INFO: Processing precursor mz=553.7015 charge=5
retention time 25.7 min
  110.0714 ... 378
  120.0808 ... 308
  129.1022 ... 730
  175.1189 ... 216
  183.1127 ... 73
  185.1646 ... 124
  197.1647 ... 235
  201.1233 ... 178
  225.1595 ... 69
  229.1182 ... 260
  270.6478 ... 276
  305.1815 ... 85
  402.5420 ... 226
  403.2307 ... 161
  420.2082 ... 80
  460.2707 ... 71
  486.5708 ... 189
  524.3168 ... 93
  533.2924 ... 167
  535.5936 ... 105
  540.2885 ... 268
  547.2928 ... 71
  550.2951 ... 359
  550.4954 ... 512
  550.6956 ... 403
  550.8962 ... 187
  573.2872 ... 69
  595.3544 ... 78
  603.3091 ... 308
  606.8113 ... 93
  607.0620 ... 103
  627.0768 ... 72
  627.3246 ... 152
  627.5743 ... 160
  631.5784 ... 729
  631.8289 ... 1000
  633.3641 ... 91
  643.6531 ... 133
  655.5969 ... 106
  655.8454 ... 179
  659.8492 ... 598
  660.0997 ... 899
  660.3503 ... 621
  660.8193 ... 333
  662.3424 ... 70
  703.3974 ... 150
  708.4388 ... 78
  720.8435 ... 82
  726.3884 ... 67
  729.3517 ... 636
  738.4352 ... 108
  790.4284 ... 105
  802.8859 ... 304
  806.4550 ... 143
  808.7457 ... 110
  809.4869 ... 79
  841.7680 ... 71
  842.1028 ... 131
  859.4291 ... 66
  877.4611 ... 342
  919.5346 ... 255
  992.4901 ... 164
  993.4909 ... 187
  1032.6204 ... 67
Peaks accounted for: y12^2 = 729.3517 | p-NH3^5 13C = 550.4954 | p-NH3^5 13C2 = 550.6956 | immonium H = 110.0714 | p-NH3^5 = 550.2951 | y11^2 = 660.8193 | immonium F = 120.0808 | y10^2 = 603.3091 | y13^2 = 802.8859 | y4^2 = 270.6478 | y4 = 540.2885 | y10^3 = 402.5420 | y1 = 175.1189 | y12^3 = 486.5708 | y8 13C = 993.4909 | p-NH3^5 13C3 = 550.8962 | y8 = 992.4901 | y3 = 403.2307 | y16^3 = 643.6531 | y21^3 13C = 842.1028 | y20^3 = 808.7457 | y13^3 = 535.5936 | b9^2 = 524.3168 | y12-NH3^2 = 720.8435 | y21^3 = 841.7680 | b2-NH3 = 225.1595 | y14^3 = 573.2872 | y6 = 726.3884 | y14^2 = 859.4291
What it could be: {"KIVIRPEPNLFHDGREHSVHVER": "99%"}
PTMs: none
Molecular formula: C122H194N40O34
Backbone bonds with an ion: 13 of 22
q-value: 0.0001
From protein: Laminin subunit alpha-2 (LAMA2, P24043)
Location: 2608-2630
Measured neutral mass: 2763.471 Da
Order not fixed by the main ion series: K1-I2, I4-E7, P8-N9, G14-R15, E16-H17, S18-V19, V21-E22
Further peaks fit a co-eluting peptide: LDSSAVLDTGK, charge 2, m/z 553.29; its peaks: b2 = 229.1182 | y3 = 305.1815 | y4 = 420.2082 | y5 = 533.2924 | y7 = 703.3974 | y8 = 790.4284 | y9 = 877.4611

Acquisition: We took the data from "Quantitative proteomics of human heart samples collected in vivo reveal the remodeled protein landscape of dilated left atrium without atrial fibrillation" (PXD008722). Derived from Homo sapiens. Proteins were cut into peptides with trypsin. Instrument: Q Exactive, HCD.